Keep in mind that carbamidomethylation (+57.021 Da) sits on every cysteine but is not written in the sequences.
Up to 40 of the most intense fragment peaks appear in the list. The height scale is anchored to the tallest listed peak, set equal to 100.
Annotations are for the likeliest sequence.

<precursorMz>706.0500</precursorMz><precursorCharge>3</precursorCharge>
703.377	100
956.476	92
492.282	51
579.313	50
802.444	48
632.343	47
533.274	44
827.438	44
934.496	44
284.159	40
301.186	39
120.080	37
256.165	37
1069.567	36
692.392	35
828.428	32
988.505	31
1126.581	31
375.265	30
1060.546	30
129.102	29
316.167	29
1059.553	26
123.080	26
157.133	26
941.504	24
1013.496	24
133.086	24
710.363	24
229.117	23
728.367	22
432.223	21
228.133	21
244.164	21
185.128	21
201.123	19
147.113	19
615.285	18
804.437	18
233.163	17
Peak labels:
  147.11 y1
  492.28 y4
  579.31 y5
  692.39 y6
  934.50 y8
  615.29 b5
  728.37 b6
  827.44 b7
  956.48 b8
  1069.57 b9
  129.10 y1-18
  802.44 y7-18
  710.36 b6-18
  804.44 b14-17^2+
  120.08 imm F
ID: [Carbamyl]-FLSHSLVELLNQISPTFK (prob. 0.99)
Modifications: carbamylation on the N-terminus | Theoretical neutral mass: 2115.1364 Da | Error: -3.9 ppm | Intensity explained: 42% | Backbone bonds with an ion: 10 of 17 | Protein: Clustered mitochondria protein homolog (CLUH, O75153) | Protein positions: 277-294 | Precursor neutral mass: 2115.128 Da | Residues the ladder does not order: F1-S5, N11-Q12, P15-F17

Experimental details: Sample origin: Homo sapiens. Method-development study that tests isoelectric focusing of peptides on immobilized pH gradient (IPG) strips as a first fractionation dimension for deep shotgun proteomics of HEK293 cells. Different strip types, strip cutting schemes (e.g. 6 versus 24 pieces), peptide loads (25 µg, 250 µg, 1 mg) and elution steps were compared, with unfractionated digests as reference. The proteins were cleaved with trypsin. Fragmentation | HCD.